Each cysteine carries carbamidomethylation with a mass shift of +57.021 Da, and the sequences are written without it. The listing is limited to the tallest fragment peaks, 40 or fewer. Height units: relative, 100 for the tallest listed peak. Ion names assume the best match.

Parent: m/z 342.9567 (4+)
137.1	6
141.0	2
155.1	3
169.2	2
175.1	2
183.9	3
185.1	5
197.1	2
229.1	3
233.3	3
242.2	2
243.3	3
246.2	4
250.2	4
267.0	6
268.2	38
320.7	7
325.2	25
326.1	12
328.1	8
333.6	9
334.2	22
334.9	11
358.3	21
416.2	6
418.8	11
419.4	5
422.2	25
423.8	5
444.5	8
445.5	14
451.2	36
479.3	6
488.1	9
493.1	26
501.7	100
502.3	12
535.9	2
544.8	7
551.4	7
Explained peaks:
b8++ 501.7
y2 268.2
y8++ 488.1
b7++ 444.5
y9++ 544.8
b9++ 551.4
y1-H2O 137.1
y7++ 423.8
y2-H2O 250.2
y1 155.1
Peptide: NR(+10)IEK(+8)VEDVLK(+8)
How sure: 99%
Mods: a heavy SILAC label on R2, a heavy SILAC label on K5 and a heavy SILAC label on K11 | Chemical formula: C40[13C]18H103N9[15N]8O19 | Source protein: Polyribonucleotide nucleotidyltransferase (pnp, A6QGH3) | Protein's organism: Staphylococcus aureus | Observed mass: 1367.798 Da | Residues the ladder does not order: N1-R2, K5-E7

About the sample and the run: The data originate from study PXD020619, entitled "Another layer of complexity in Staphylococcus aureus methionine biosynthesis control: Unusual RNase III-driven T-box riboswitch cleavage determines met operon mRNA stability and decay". Source species: Staphylococcus aureus subsp. aureus str. Newman. Conditions of this sample: strain: Newman; material: cells; medium: chemically defined medium without methionine; treatment: methionine addition after methionine deprivation; dose: 10 mM methionine. Protease for the digest: trypsin. MS2 resolution: low (0.5 m/z tolerance).